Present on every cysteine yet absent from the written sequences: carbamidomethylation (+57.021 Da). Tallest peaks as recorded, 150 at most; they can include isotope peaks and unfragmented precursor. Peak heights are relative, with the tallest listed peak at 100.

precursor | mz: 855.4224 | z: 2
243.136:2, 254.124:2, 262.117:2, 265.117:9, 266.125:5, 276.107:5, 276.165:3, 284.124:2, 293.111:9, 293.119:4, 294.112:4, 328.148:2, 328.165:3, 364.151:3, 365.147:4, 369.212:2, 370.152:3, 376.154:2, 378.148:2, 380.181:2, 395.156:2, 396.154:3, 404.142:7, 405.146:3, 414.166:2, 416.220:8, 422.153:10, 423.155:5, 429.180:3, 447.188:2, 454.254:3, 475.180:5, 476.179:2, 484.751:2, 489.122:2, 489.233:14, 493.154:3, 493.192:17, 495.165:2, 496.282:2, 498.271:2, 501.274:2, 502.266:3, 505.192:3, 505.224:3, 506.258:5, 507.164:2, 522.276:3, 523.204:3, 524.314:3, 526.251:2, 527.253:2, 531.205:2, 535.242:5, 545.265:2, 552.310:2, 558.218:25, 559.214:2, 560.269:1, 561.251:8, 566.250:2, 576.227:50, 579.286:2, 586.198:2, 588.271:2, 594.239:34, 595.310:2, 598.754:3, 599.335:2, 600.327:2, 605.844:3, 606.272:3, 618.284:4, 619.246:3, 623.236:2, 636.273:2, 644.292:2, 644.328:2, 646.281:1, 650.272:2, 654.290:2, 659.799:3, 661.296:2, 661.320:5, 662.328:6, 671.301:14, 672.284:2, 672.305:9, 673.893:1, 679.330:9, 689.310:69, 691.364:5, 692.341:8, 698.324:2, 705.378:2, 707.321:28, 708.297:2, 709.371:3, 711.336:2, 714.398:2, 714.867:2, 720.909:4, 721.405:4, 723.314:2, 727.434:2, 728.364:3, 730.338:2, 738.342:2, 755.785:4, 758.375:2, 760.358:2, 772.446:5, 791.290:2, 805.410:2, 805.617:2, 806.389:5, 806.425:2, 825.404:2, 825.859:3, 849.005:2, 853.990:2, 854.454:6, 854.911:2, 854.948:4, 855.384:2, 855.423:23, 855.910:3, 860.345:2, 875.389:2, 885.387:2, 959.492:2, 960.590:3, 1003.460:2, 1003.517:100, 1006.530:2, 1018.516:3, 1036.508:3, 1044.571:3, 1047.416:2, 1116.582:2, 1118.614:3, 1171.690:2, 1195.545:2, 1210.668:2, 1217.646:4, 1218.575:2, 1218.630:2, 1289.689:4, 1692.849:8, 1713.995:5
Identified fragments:
265.117 → a2
276.165 → y2
293.111 → b2
294.112 → b2 iso1
364.151 → int(YEA)
404.142 → b3-18
405.146 → b3-18 iso1
422.153 → b3
423.155 → b3 iso1
475.180 → b4-18
476.179 → b4-18 iso1
489.233 → y4-17
493.192 → b4
498.271 → int(PTLW)
502.266 → y8(2+)
506.258 → y4
576.227 → b5-18
594.239 → b5
600.327 → y10-18(2+)
679.330 → a6
689.310 → b6-18
692.341 → y5
707.321 → b6
709.371 → y12(2+)
728.364 → int(PTLWET)
805.410 → y6
855.423 → p(2+)
1003.517 → y8
1018.516 → b9
1116.582 → y9
1217.646 → y10
Assignment: EYEATIPTLWETTR 0.99
Modifications: none
Molecular formula: C77H116N18O26
Mass error: -0.3 ppm
Matched intensity: 55%
Protein: Alpha-1,2 mannosyltransferase KTR1 (KTR1, P27810)
Position in protein: 230-243
Neutral mass: 1708.830 Da
Order not shown by the fragments: E1-Y2, P7-T8, E11-T12, T13-R14

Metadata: The sample analysed here came from Saccharomyces cerevisiae. The sample: strain: BY4741; material: isolated vacuoles; genotype: wild type; time: stationary phase. Digestion was done with trypsin. What were the spectra measured on? timsTOF Pro.